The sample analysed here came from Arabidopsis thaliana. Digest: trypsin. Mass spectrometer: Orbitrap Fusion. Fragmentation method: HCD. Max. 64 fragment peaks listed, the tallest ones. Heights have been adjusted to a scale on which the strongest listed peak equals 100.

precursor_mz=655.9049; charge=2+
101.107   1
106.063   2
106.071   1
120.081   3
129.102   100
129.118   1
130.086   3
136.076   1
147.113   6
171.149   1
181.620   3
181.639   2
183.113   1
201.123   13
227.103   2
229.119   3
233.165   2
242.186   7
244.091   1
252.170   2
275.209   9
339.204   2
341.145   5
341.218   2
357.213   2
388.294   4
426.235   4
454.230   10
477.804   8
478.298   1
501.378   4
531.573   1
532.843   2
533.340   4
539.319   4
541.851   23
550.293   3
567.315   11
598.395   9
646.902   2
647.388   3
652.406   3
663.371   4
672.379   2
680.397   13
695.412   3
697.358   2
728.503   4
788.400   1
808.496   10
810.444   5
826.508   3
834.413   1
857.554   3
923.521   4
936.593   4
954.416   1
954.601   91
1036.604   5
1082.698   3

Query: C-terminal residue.
Lysine [K].

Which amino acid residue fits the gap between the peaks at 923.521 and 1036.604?
The spacing comes out at 113.083. That corresponds to leucine or isoleucine (L/I), residue mass 113.084.

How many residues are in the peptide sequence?
11 residues long.

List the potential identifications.
DLKPENILLKK (very high)

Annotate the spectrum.
101.11 (imm. K); 129.10 (y1-H2O); 130.09 (y1-NH3); 147.11 (y1); 201.12 (a2); 227.10 (int PE); 229.12 (b2); 242.19 (int LK); 244.09 (int EN); 275.21 (y2); 339.20 (b3-H2O); 341.15 (int PEN); 341.22 (int NIL); 357.21 (b3); 388.29 (y3); 454.23 (int PENI); 477.80 (y8++); 501.38 (y4); 532.84 (y9-H2O++); 533.34 (y9-NH3++); 541.85 (y9++); 567.32 (int PENIL); 598.40 (y10++); 646.90 (precursor-H2O++); 647.39 (precursor-NH3++); 680.40 (int PENILL); 697.36 (b6); 728.50 (y6); 810.44 (b7); 857.55 (y7); 923.52 (b8); 936.59 (y8-H2O); 954.60 (y8); 1036.60 (b9); 1082.70 (y9)